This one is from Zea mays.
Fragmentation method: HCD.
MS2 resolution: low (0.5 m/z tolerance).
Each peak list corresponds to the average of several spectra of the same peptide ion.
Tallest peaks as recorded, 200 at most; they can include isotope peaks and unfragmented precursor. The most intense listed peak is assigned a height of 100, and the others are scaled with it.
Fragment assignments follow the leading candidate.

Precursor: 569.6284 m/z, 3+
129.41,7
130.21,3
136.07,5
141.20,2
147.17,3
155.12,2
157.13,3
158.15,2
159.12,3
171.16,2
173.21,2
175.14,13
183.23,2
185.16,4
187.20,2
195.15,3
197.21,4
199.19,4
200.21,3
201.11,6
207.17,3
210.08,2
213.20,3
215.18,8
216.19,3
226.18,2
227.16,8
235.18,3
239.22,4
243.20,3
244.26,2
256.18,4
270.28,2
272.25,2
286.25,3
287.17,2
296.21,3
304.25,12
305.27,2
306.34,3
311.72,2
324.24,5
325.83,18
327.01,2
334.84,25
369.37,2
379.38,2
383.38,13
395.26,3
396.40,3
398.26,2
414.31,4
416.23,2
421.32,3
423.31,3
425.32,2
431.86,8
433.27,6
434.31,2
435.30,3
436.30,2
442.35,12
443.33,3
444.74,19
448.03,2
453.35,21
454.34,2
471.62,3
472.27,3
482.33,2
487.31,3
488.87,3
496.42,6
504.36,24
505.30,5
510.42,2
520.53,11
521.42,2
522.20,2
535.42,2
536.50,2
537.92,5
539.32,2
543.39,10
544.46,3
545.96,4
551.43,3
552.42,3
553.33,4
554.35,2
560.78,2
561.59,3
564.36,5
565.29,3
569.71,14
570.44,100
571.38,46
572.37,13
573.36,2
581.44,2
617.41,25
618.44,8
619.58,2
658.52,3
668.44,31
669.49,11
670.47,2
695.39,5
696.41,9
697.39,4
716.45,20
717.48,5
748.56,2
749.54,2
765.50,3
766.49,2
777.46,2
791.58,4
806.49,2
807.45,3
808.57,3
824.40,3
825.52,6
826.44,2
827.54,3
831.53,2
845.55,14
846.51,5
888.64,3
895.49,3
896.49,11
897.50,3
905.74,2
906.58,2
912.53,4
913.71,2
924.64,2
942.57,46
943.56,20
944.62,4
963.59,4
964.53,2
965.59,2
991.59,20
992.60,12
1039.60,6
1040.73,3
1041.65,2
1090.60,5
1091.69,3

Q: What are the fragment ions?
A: 175.14: y(1) +R | 304.25: y(2) +E | 433.27: y(3) +E | 504.36: y(4) +A | 617.41: y(5) +L | 716.45: y(6) +V | 845.55: y(7) +E | 942.57: y(8) +P | 1039.60: y(9) +P | 520.53: y(9)++ | 256.18: b(2) +VR | 442.35: b(4) +GE | 668.44: b(6) +EP | 334.84: b(6)++ | 765.50: b(7) +P | 383.38: b(7)++ | 431.86: b(8)++ +P | 991.59: b(9) +E | 496.42: b(9)++ | 1090.60: b(10) +V | 545.96: b(10)++ | 239.22: b(2)-NH3 | 553.33: b(5)-H2O | 543.39: a(5) | 434.31: y(3) iso1 | 443.33: b(4) iso1 | 505.30: y(4) iso1 | 618.44: y(5) iso1 | 669.49: b(6) iso1 | 846.51: y(7) iso1 | 943.56: y(8) iso1 | 992.60: b(9) iso1 | 1040.73: y(9) iso1 | 1091.69: b(10) iso1

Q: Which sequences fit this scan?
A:
* VRGEEPPPEVLAEER, probability 99%

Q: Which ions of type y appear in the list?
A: y1, y2, y3, y4, y5, y6, y7, y8 and y9.

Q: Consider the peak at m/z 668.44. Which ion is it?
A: Ion: b(6). m/z: 668.44. Corresponds to the first 6 residues (VRGEEP), charge 1+.

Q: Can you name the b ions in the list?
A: b2, b4, b6, b7, b8, b9 and b10.